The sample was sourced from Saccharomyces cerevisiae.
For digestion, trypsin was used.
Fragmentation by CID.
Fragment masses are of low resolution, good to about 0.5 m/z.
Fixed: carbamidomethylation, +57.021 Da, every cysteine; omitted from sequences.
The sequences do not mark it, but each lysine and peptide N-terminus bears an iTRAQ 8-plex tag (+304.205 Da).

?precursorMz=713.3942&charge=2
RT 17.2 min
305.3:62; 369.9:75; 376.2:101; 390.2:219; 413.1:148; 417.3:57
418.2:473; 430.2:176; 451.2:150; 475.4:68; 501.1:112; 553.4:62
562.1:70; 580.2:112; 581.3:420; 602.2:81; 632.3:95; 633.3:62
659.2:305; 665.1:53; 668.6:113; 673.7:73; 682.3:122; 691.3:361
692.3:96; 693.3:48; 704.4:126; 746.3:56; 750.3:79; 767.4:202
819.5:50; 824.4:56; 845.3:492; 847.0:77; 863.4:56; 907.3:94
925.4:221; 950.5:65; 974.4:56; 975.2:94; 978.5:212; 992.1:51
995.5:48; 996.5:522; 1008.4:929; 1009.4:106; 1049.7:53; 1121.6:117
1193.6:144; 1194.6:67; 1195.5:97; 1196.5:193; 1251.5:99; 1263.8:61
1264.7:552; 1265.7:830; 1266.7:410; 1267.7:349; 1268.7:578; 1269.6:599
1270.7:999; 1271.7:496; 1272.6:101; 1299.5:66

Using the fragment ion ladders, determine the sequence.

Precursor m/z 713.3942, charge 2+, neutral mass 1424.774 Da.

In the y series, reading runs from the C-terminus and begins at water plus a proton (19.018):
y? 430.2: +411.2 = unidentified residues
y? 602.2: +172.0 = maybe A + T, or D + G; order not shown
y? 659.2: +57.0 = G
y? 845.3: +186.1 = W
y? 1008.4: +163.1 = Y
Whole peptide (MH+) minus the last y ion: 417.4 = L/I with the terminal +304.21

The b ions, taken from the N-terminus, build up from a proton (1.007):
b1 418.2: +417.2 = L/I with the terminal +304.21
b2 581.3: +163.1 = Y
b3 767.4: +186.1 = W
b4 824.4: +57.0 = G
b5 925.4: +101.0 = T
b6 996.5: +71.1 = A
b? 1251.5: +255.0 = maybe R + V; order not shown
Last b ion to MH+ minus water: 156.3 = R

Result: LYWGTA{255.0}R, incomplete where a mass is shown. I and L are not distinguished.

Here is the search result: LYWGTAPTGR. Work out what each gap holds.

PTG accounts for the 255.0 gap (calc. 255.122).
Whole peptide: calculated 1424.772 Da, measured 1424.774.

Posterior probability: 0.99
Fragment matches: a1 = 390.2; y4-NH3 = 413.1; b1 = 418.2; y4 = 430.2; a2 = 553.4; b2 = 581.3; y6 = 602.2; y7 = 659.2; precursor-H2O++ = 704.4; b3-NH3 = 750.3; b3 = 767.4; b4 = 824.4; y8 = 845.3; b5 = 925.4; b6-H2O = 978.5; b6 = 996.5; y9 = 1008.4; y9 isotope = 1009.4; b9 = 1251.5